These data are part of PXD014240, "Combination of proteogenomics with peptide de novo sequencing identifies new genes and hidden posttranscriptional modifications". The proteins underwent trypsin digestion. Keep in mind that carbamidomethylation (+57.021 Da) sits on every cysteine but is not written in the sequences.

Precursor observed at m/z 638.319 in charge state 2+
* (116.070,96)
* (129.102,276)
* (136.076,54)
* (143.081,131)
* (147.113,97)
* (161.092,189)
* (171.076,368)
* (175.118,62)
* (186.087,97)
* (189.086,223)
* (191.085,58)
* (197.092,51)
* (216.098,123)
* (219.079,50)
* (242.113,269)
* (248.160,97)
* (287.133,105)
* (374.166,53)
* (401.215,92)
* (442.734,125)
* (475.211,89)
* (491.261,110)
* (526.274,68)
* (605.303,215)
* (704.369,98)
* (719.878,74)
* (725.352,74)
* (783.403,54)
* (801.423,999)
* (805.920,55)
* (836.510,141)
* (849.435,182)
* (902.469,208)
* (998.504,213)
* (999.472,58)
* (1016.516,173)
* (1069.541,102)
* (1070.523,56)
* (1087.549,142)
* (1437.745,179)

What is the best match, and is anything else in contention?
STANTPVNGWTK (almost certain)

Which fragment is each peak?
- y7, 801.42
- b2-H2O, 171.08
- y1-H2O, 129.10
- b3-H2O, 242.11
- b2, 189.09
- y5, 605.30
- y9-H2O, 998.50
- y8, 902.47
- a2, 161.09
- y9, 1016.52
- y10, 1087.55
- y8-H2O²⁺, 442.73
- int NT, 216.10
- y4, 491.26
- int TAN, 287.13
- y10-H2O, 1069.54
- y6, 704.37
- int AN, 186.09
- y2, 248.16
- y1, 147.11
- y7²⁺, 401.22
- b5, 475.21
- y10-NH3, 1070.52
- b4, 374.17

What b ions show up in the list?
b2, b4 and b5.

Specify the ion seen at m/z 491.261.
At m/z 491.261 the ion is y4, which denotes the last 4 residues (GWTK), charge 1+.